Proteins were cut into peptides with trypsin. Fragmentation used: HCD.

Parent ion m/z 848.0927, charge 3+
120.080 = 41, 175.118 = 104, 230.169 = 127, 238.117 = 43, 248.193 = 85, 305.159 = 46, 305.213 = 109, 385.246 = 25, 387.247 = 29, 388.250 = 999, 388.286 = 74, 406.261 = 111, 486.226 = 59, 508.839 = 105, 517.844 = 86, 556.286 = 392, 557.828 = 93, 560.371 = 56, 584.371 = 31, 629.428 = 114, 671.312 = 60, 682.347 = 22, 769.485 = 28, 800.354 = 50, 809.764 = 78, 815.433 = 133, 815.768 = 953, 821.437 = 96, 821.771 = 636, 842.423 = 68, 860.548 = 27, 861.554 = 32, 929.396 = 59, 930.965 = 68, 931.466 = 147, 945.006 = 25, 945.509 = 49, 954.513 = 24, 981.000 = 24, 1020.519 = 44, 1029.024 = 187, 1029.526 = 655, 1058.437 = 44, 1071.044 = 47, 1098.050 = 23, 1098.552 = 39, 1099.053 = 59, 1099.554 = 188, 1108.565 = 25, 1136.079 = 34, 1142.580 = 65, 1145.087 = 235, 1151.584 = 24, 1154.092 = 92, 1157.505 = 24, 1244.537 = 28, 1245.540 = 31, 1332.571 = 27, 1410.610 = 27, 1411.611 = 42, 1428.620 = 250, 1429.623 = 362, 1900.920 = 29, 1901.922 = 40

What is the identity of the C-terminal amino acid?
R (arginine).

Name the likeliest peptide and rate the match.
[TMTpro]-T[Phospho]PVK[TMTpro]PSSVEEEDSFFR, probability 99%

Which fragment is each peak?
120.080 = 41 [immonium F], 175.118 = 104 [y1], 230.169 = 127 [unassigned], 238.117 = 43 [unassigned], 248.193 = 85 [unassigned], 305.159 = 46 [y2-NH3], 305.213 = 109 [cleaved tag], 385.246 = 25 [unassigned], 387.247 = 29 [unassigned], 388.250 = 999 [unassigned], 388.286 = 74 [unassigned], 406.261 = 111 [unassigned], 486.226 = 59 [b1], 508.839 = 105 [b4-H3PO4 2+], 517.844 = 86 [unassigned], 556.286 = 392 [y4], 557.828 = 93 [b4 2+], 560.371 = 56 [unassigned], 584.371 = 31 [b3-H3PO4], 629.428 = 114 [int. PVK[TMTpro]], 671.312 = 60 [y5], 682.347 = 22 [b3], 769.485 = 28 [unassigned], 800.354 = 50 [y6], 809.764 = 78 [unassigned], 815.433 = 133 [parent-H3PO4 3+], 815.768 = 953 [unassigned], 821.437 = 96 [unassigned], 821.771 = 636 [unassigned], 842.423 = 68 [parent-NH3 3+], 860.548 = 27 [unassigned], 861.554 = 32 [unassigned], 929.396 = 59 [y7], 930.965 = 68 [y13 2+], 931.466 = 147 [y13 2+ isotope], 945.006 = 25 [b12-H3PO4 2+], 945.509 = 49 [b12-H3PO4 2+ isotope], 954.513 = 24 [unassigned], 981.000 = 24 [unassigned], 1020.519 = 44 [y15-NH3 2+], 1029.024 = 187 [y15 2+], 1029.526 = 655 [unassigned], 1058.437 = 44 [y8], 1071.044 = 47 [unassigned], 1098.050 = 23 [unassigned], 1098.552 = 39 [unassigned], 1099.053 = 59 [unassigned], 1099.554 = 188 [unassigned], 1108.565 = 25 [unassigned], 1136.079 = 34 [unassigned], 1142.580 = 65 [unassigned], 1145.087 = 235 [unassigned], 1151.584 = 24 [unassigned], 1154.092 = 92 [unassigned], 1157.505 = 24 [y9], 1244.537 = 28 [y10], 1245.540 = 31 [y10 isotope], 1332.571 = 27 [unassigned], 1410.610 = 27 [y12-H2O], 1411.611 = 42 [y12-H2O isotope], 1428.620 = 250 [y12], 1429.623 = 362 [y12 isotope], 1900.920 = 29 [unassigned], 1901.922 = 40 [unassigned]